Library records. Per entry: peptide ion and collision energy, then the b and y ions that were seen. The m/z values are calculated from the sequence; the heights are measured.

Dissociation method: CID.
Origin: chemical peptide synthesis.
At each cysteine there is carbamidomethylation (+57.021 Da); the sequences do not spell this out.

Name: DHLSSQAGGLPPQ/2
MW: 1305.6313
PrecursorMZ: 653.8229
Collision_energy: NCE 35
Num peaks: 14
244.129 12 y(2)
341.182 72 y(3)
454.266 2 y(4)
568.309 4 y(6)
580.788 3 b(12) 2+
596.309 3 y(12) 2+
639.346 3 y(7)
668.300 2 b(6)
739.337 5 b(7)
796.358 2 b(8)
853.380 2 b(9)
854.437 2 y(9)
966.464 100 b(10)
1063.517 4 b(11)

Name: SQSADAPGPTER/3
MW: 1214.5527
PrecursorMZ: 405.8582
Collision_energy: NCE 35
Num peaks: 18
175.119 5 y(1)
216.098 41 b(2)
251.635 7 y(4) 2+
303.130 7 b(3)
304.162 4 y(2)
328.672 100 y(6) 2+
364.190 18 y(7) 2+
374.167 12 b(4)
421.704 5 y(8) 2+
457.222 4 y(9) 2+
489.194 29 b(5)
500.738 25 y(10) 2+
502.262 16 y(4)
559.283 18 y(5)
560.231 62 b(6)
656.336 7 y(6)
657.284 4 b(7)
714.305 9 b(8)

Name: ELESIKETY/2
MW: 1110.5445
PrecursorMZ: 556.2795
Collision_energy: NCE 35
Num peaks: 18
182.081 35 y(1)
243.134 6 b(2)
283.129 10 y(2)
370.695 3 y(6) 2+
372.177 5 b(3)
412.171 4 y(3)
415.219 3 b(7) 2+
435.216 11 y(7) 2+
459.209 3 b(4)
465.743 19 b(8) 2+
491.758 4 y(8) 2+
540.266 100 y(4)
572.293 4 b(5)
653.350 14 y(5)
740.383 38 y(6)
829.430 5 b(7)
869.425 28 y(7)
930.478 24 b(8)

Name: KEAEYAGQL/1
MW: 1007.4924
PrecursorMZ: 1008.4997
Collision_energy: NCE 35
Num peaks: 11
329.182 2 b(3)
388.219 3 y(4)
458.225 9 b(4)
551.282 5 y(5)
621.288 22 b(5)
680.325 4 y(6)
692.325 49 b(6)
749.346 25 b(7)
751.362 10 y(7)
877.405 100 b(8)
880.405 8 y(8)

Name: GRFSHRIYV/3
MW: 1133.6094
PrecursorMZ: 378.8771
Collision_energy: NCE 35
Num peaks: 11
118.086 4 y(1)
281.150 7 y(2)
293.148 5 b(5) 2+
344.200 4 y(5) 2+
361.198 4 b(3)
371.199 21 b(6) 2+
427.741 36 b(7) 2+
448.230 2 b(4)
509.272 100 b(8) 2+
550.335 8 y(4)
687.394 1 y(5)

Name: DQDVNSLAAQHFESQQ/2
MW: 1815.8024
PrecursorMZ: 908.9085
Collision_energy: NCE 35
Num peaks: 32
275.135 3 y(2)
359.120 15 b(3)
362.167 21 y(3)
458.188 8 b(4)
491.210 3 y(4)
572.231 8 b(5)
623.297 2 y(11) 2+
638.278 11 y(5)
659.263 6 b(6)
728.329 10 b(13) 2+
729.852 6 y(13) 2+
771.845 7 b(14) 2+
772.347 24 b(7)
775.337 41 y(6)
787.366 7 y(14) 2+
835.874 64 b(15) 2+
843.384 32 b(8)
851.395 6 y(15) 2+
914.421 2 b(9)
974.433 81 y(8)
1042.480 15 b(10)
1045.470 92 y(9)
1158.554 19 y(10)
1179.539 14 b(11)
1245.586 27 y(11)
1326.607 13 b(12)
1359.629 39 y(12)
1455.650 100 b(13)
1458.697 6 y(13)
1542.682 20 b(14)
1573.724 6 y(14)
1670.740 12 b(15)

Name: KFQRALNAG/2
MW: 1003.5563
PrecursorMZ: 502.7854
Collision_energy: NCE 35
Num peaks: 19
261.119 6 y(3)
276.171 6 b(2)
280.669 3 b(4) 2+
316.187 2 b(5) 2+
365.204 6 y(7) 2+
372.729 8 b(6) 2+
374.203 3 y(4)
404.229 3 b(3)
429.751 46 b(7) 2+
438.738 6 y(8) 2+
445.241 6 y(5)
465.269 82 b(8) 2+
560.330 9 b(4)
601.342 12 y(6)
631.367 9 b(5)
729.400 50 y(7)
744.452 26 b(6)
858.494 4 b(7)
876.469 100 y(8)